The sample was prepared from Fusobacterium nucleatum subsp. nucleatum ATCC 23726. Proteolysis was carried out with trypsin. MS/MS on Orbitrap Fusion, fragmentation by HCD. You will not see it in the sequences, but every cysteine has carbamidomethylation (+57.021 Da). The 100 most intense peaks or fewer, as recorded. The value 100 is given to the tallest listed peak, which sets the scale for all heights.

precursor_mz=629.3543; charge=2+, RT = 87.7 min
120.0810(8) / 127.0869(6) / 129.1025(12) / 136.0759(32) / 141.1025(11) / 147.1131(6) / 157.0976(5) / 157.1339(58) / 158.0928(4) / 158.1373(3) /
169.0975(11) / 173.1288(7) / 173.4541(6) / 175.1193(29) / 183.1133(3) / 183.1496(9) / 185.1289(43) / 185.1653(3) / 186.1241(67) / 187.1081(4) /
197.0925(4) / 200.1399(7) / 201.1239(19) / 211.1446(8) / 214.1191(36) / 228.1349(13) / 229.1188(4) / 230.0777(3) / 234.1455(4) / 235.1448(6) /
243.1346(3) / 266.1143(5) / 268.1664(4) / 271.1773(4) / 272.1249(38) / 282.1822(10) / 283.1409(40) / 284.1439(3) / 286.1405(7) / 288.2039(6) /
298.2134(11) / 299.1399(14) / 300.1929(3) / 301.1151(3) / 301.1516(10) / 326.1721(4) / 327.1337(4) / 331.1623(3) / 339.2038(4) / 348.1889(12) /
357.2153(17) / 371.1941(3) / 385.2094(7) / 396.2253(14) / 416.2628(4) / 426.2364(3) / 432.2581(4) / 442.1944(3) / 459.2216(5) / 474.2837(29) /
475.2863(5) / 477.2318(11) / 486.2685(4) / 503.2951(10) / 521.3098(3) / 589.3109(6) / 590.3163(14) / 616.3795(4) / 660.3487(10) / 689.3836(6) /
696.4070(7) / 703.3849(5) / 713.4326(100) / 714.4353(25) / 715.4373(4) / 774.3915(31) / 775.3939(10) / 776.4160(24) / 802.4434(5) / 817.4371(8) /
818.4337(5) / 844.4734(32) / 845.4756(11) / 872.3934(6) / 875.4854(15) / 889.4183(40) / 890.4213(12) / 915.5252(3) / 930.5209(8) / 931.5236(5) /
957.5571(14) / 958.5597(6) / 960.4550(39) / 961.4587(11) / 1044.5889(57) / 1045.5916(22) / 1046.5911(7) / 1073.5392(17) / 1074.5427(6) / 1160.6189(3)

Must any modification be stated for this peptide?
None.

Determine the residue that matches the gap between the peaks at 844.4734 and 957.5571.
The residue mass of leucine or isoleucine (L/I) is 113.0841, which matches the gap of 113.0837.

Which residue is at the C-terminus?
That is arginine (R).

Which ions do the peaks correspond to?
175.1193 (y1 +R), 288.2039 (y2 +I), 432.2581 (y4 +GS), 503.2951 (y5 +A), 616.3795 (y6 +I), 713.4326 (y7 +P), 844.4734 (y8 +M), 957.5571 (y9 +L), 1044.5889 (y10 +S), 214.1191 (b2 +NV), 301.1516 (b3 +S), 158.0928 (y1-NH3), 271.1773 (y2-NH3), 486.2685 (y5-NH3), 696.4070 (y7-NH3), 197.0925 (b2-NH3), 283.1409 (b3-H2O), 396.2253 (b4-H2O), 186.1241 (a2), 282.1822 (internal-PIA), 300.1929 (internal-VSL), 339.2038 (internal-PIAG), 426.2364 (internal-PIAGS), 284.1439 (b3-H2O M+1), 714.4353 (y7 M+1), 715.4373 (y7 M+2), 845.4756 (y8 M+1), 958.5597 (y9 M+1), 1045.5916 (y10 M+1), 1046.5911 (y10 M+2)

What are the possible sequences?
NVSLMPIAGSIR
Conf.: very strong, 99%
Further peaks fit a co-eluting peptide: VGDIVSVIENSK (2+), giving 147.1131 (y1), 157.0976 (b2), 234.1455 (y2), 272.1249 (b3), 348.1889 (y3), 385.2094 (b4), 477.2318 (y4), 590.3163 (y5), 689.3836 (y6), 776.4160 (y7), 875.4854 (y8), 1160.6189 (y11)